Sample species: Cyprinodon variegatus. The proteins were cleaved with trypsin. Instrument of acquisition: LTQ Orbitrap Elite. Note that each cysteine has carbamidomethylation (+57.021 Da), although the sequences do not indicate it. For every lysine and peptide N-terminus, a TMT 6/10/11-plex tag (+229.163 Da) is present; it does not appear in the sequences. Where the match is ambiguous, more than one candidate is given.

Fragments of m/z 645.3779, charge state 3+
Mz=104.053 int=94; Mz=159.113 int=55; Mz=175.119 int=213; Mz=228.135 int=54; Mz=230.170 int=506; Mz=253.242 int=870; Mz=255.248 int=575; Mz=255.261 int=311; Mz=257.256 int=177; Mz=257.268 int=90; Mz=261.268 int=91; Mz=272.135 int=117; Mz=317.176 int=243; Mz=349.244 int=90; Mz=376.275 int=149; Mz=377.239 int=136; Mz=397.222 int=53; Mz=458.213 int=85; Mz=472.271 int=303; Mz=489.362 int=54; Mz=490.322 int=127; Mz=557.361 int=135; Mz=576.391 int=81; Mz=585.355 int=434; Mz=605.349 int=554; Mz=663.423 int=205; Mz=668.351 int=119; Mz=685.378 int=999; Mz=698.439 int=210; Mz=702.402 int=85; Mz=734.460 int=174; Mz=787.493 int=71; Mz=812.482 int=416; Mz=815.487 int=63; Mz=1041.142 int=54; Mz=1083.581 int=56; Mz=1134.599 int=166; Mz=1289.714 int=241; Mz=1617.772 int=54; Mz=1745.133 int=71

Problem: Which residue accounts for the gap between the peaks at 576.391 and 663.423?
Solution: Observed difference: 87.032. Matching residue: serine (S). Residue mass: 87.032.

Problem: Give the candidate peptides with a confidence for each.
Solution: AGNIINMASVASSIK
Probability: 0.99

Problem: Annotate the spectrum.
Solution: immonium M at 104.053, cleaved tag at 230.170, y1 at 376.275, b3 at 472.271, y2 at 489.362, a4 at 557.361, y3 at 576.391, b4 at 585.355, y4 at 663.423, b5 at 698.439, y5 at 734.460, b6 at 812.482, b9-H2O at 1083.581

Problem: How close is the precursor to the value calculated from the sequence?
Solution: We calculate m/z 645.3764, so the error is +2.4 ppm.

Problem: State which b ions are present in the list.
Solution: b3, b4, b5 and b6.

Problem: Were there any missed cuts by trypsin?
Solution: None present.